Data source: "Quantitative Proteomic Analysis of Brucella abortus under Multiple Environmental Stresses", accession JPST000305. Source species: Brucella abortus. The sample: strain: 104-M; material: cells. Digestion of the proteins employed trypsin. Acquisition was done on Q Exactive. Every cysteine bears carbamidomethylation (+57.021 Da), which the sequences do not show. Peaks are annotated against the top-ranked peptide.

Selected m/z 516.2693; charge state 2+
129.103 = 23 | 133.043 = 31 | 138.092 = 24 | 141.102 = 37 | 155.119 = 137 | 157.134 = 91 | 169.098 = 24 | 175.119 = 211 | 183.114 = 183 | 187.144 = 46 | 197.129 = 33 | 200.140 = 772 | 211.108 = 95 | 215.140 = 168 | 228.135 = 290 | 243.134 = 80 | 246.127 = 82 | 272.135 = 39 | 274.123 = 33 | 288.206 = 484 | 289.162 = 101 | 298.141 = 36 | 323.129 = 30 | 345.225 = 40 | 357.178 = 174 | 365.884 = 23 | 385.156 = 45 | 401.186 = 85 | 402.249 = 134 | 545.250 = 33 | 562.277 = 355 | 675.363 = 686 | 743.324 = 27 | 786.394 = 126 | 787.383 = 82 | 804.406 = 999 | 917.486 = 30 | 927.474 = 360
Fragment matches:
175.119	y(1)
289.162	y(2)
402.249	y(3)
562.277	y(4)
675.363	y(5)
804.406	y(6)
917.486	y(7)
228.135	b(2)
357.178	b(3)
272.135	y(2)-NH3
545.250	y(4)-NH3
786.394	y(6)-H2O
787.383	y(6)-NH3
211.108	b(2)-NH3
200.140	a(2)
215.140	internal LE-CO
243.134	internal LE
246.127	internal LC-CO
274.123	internal LC
133.043	immonium C(cam)
Best hit: NLELCINR
Assignment confidence: high
Mass error: +1.0 ppm
Bond coverage: 7 of 7
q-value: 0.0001
Protein match: Cell division protein FtsA (ftsA, Q57C83)
Protein positions: 192-199